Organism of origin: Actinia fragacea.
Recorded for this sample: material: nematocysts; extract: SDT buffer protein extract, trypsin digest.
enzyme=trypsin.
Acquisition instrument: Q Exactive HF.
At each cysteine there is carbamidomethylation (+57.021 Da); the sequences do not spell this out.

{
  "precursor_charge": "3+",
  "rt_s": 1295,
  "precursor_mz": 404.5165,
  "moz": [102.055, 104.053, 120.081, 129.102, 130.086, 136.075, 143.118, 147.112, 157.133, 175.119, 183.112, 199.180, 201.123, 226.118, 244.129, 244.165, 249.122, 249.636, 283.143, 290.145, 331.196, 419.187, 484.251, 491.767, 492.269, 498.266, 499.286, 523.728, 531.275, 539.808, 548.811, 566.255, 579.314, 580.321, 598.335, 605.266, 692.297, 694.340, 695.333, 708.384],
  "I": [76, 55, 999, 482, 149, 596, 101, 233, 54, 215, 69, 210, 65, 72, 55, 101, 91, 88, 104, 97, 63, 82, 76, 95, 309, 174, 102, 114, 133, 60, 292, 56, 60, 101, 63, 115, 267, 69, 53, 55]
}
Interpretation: FEDKSWEDR
Estimated probability: 99%
Modifications: none; Formula: C53H74N14O19; Error: +1.8 ppm; Explained intensity: 33%
Ions assigned:
- Imm-F, 120.081
- y5, 692.297
- y1, 175.119
- y4, 605.266
- y8-H2O++, 523.728
- y2, 290.145
- a2, 249.122
- y3, 419.187
- Imm-E, 102.055